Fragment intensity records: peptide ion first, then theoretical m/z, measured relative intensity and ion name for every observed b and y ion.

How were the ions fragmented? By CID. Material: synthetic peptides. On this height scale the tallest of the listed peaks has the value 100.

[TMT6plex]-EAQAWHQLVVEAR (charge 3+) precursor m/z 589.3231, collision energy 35
175.119/3 y1, 246.156/50 y2
343.713/1 y6++, 359.213/2 b1
375.199/5 y3, 430.250/3 b2
474.267/19 y4, 476.272/67 y8++
540.775/79 b7++, 558.308/21 b3
569.312/8 y9++, 573.336/46 y5
597.317/27 b8++, 604.830/2 y10++
629.346/42 b4, 646.851/65 b9++
668.860/1 y11++, 686.420/71 y6
696.385/31 b10++, 704.378/4 y12++
760.907/100 b11++, 796.425/9 b12++
814.478/66 y7, 815.425/92 b5
951.537/15 y8, 952.484/17 b6

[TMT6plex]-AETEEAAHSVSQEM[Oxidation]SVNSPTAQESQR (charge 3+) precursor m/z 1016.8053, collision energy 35
303.178/1 y2, 390.210/12 y3
430.250/7 b2, 502.244/1 y9++
519.252/16 y4, 531.298/4 b3
534.762/19 b8++, 559.265/4 y10++
578.278/31 b9++, 627.812/7 b10++
647.311/24 y5, 660.340/11 b4
671.328/12 b11++, 718.348/20 y6
725.833/1 y13++, 735.357/21 b12++
789.383/20 b5, 790.354/11 y14++
799.878/45 b13++, 819.396/8 y7
860.420/27 b6, 873.396/28 b14++
897.900/11 y16++, 916.448/100 y8
916.912/49 b15++, 931.457/52 b7
966.446/35 b16++, 1003.480/28 y9
1023.468/7 b17++, 1059.479/20 y19++
1066.984/52 b18++, 1068.516/47 b8
1094.998/3 y20++, 1115.510/4 b19++
1117.523/61 y10, 1130.517/9 y21++
1155.548/7 b9, 1166.034/16 b20++
1195.038/3 y22++, 1201.553/20 b21++
1216.592/13 y11, 1254.616/9 b10
1259.559/1 y23++, 1265.582/23 b22++
1303.624/23 y12, 1310.083/4 y24++
1330.103/17 b23++, 1341.648/5 b11
1374.604/3 y25++, 1437.648/11 b25++
1450.659/15 y13, 1469.707/3 b12
1579.702/7 y14, 1598.750/4 b13
1707.760/4 y15, 1794.792/13 y16
1893.861/3 y17, 1980.893/4 y18

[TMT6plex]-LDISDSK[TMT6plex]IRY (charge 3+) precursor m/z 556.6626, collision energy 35
343.254/2 b1, 448.282/100 y5++
458.281/34 b2, 505.795/2 y6++
571.365/3 b3, 605.853/67 y8++
609.361/14 b7++, 658.397/2 b4
663.367/6 y9++, 665.903/12 b8++
773.424/40 b5

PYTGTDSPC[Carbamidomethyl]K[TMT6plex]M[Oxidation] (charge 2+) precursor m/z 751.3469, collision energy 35
261.123/5 b2, 362.171/6 b3
419.193/3 b4, 434.217/3 y5++
491.730/5 y6++, 520.240/13 b5
523.311/16 y2, 542.254/3 y7++
570.765/11 y8++, 621.289/39 y9++
635.267/65 b6, 668.824/58 b10++
683.342/10 y3, 702.820/76 y10++
722.299/29 b7, 780.395/85 y4
819.352/2 b8, 867.427/100 y5
979.383/3 b9, 982.453/23 y6
1083.501/11 y7, 1140.523/23 y8
1241.570/16 y9

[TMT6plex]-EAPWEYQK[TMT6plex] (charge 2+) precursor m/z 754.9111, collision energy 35
359.213/38 b1, 376.276/13 y1
430.250/38 b2, 504.334/9 y2
527.303/3 b3, 540.290/3 y6++
575.808/4 y7++, 667.398/38 y3
713.382/8 b4, 796.440/12 y4
842.425/28 b5, 982.520/7 y5
1005.488/10 b6, 1079.572/100 y6
1133.547/13 b7, 1150.609/35 y7

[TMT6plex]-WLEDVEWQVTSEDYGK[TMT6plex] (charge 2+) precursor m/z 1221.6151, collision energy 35
376.276/5 y1, 416.250/15 b1
433.297/11 y2, 529.334/9 b2
596.361/58 y3, 658.376/18 b3
711.387/17 y4, 773.403/100 b4
840.430/9 y5, 872.472/23 b5
892.931/1 y13++, 927.462/26 y6
1001.514/69 b6, 1028.510/59 y7
1127.578/42 y8, 1187.593/28 b7
1255.637/25 y9, 1315.652/32 b8
1414.720/30 b9, 1441.716/40 y10
1515.768/11 b10, 1570.759/31 y11
1602.800/1 b11, 1669.827/43 y12
1731.843/6 b12, 1784.854/12 y13
1846.870/28 b13, 1913.897/9 y14

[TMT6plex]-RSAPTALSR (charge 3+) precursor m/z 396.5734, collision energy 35
131.579/5 y2++, 175.119/34 y1
188.121/1 y3++, 193.639/41 b1++
223.640/54 y4++, 237.155/46 b2++
262.151/20 y2, 272.674/33 b3++
321.200/9 b4++, 322.690/42 y6++
358.208/12 y7++, 371.724/41 b5++
375.235/71 y3, 407.243/62 b6++
446.272/70 y4, 463.785/100 b7++
473.303/13 b2, 507.301/59 b8++
544.340/8 b3, 547.320/41 y5
644.373/42 y6, 715.410/17 y7
742.441/4 b5, 802.442/5 y8
813.478/12 b6

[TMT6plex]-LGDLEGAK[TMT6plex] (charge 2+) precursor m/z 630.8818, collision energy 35
343.254/10 b1, 376.276/15 y1
400.276/4 b2, 447.313/10 y2
504.334/35 y3, 515.303/100 b3
633.377/2 y4, 746.461/76 y5
757.429/23 b5, 814.451/4 b6
861.488/4 y6, 885.488/7 b7
918.509/20 y7

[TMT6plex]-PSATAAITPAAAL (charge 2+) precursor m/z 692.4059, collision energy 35
345.213/1 y4, 442.266/24 y5
485.292/1 b3, 543.314/59 y6
586.340/3 b4, 656.398/4 y7
657.377/4 b5, 727.435/2 y8
728.414/6 b6, 841.498/100 b7
942.546/48 b8, 1039.599/2 b9
1110.636/2 b10

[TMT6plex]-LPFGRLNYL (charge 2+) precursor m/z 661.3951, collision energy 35
295.165/1 y2, 343.254/34 b1
400.753/5 b5++, 441.745/1 y7++
490.272/1 y8++, 514.316/8 b7++
587.375/6 b3, 595.848/7 b8++
644.397/3 b4, 735.415/2 y6
882.483/2 y7, 979.536/100 y8
1027.625/1 b7

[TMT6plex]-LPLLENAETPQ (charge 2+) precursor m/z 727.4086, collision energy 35
244.129/43 y2, 343.254/4 b1
345.177/12 y3, 474.219/1 y4
545.257/1 y5, 553.391/3 b3
659.299/5 y6, 666.475/3 b4
788.342/2 y7, 795.518/6 b5
901.426/2 y8, 909.561/3 b6
980.598/5 b7, 1109.640/19 b8
1111.563/6 y10, 1210.688/100 b9